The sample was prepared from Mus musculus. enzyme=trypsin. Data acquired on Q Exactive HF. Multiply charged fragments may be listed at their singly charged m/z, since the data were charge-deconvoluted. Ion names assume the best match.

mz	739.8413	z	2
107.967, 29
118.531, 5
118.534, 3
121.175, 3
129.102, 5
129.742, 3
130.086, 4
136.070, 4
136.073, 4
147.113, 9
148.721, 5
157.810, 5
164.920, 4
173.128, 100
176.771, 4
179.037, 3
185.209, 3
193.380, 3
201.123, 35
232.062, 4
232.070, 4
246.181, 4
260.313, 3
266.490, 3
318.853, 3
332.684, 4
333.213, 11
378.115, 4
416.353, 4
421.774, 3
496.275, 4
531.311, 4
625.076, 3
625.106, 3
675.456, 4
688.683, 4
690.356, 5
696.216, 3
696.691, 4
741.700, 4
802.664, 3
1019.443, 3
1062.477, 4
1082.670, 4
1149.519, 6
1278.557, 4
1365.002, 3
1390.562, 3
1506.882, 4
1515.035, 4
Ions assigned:
147.113  y1 +K
246.181  y2 +V
333.213  y3 +S
496.275  y4 +Y
690.356  y6 +GH
1062.477  y9 +DQE
1149.519  y10 +S
1278.557  y11 +E
201.123  b2 +SL
129.102  y1-H2O
130.086  y1-NH3
173.128  a2
Call: SLESDQEGHYSVK (prob. 99%)
Modified residues: none; Elemental formula: C62H95N17O25; Matched intensity: 54%; Backbone bonds with an ion: 8 of 12; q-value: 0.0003; Protein's organism: Mus musculus